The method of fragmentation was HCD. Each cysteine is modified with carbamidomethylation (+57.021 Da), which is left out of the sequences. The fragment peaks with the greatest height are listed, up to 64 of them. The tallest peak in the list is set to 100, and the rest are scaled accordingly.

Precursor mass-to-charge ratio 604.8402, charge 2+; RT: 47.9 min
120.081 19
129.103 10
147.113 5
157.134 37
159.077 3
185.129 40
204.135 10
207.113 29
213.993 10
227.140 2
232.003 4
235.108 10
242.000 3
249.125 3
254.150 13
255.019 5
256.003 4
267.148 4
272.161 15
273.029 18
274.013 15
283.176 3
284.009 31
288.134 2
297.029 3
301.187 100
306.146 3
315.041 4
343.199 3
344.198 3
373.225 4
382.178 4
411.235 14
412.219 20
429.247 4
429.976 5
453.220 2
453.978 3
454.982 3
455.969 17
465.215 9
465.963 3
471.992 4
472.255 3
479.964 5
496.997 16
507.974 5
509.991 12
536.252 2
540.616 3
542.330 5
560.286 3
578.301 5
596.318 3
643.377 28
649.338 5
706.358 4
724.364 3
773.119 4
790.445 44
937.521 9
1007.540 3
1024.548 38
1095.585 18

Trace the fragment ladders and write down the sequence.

The precursor ion (m/z 604.8402, charge 2+) has a neutral mass of 1207.666 Da.

Reading from the C-terminal end, the y series starts at water plus a proton (19.018):
y1 147.113: +128.095 = K
y2 204.135: +57.022 = G
y3 301.187: +97.052 = P
y4 429.247: +128.060 = Q
y5 542.330: +113.083 = L/I
y6 643.377: +101.047 = T
y7 790.445: +147.068 = F
y8 937.521: +147.076 = F
y9 1024.548: +87.027 = S
y10 1095.585: +71.037 = A
What is left from the last y ion to MH+: 113.09 = L/I

b-ion series, N-terminus onward, starting at 1.007 (a proton):
b2 185.129: +184.122 = tentatively A + L/I, order unknown
b3 272.161: +87.032 = S

Spectrum assigned to IASFFTLQPGK (calc. 1207.660 Da). The ladders do not distinguish L from I.

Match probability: 0.99
Peak annotations: y1 at 147.113; y2 at 204.135; y3 at 301.187; y4 at 429.247; y5 at 542.330; y6 at 643.377; y7 at 790.445; y8 at 937.521; y9 at 1024.548; y10 at 1095.585; b2 at 185.129; b3 at 272.161; y1-H2O at 129.103; y3-H2O at 283.176; y4-H2O at 411.235; y4-NH3 at 412.219; b3-H2O at 254.150; b6-H2O at 649.338; a2 at 157.134; internal AS at 159.077; internal SF-CO at 207.113; internal SF at 235.108; internal FT at 249.125; internal ASF-H2O at 288.134; internal ASF at 306.146; internal TLQ at 343.199; internal SFF at 382.178; immonium F at 120.081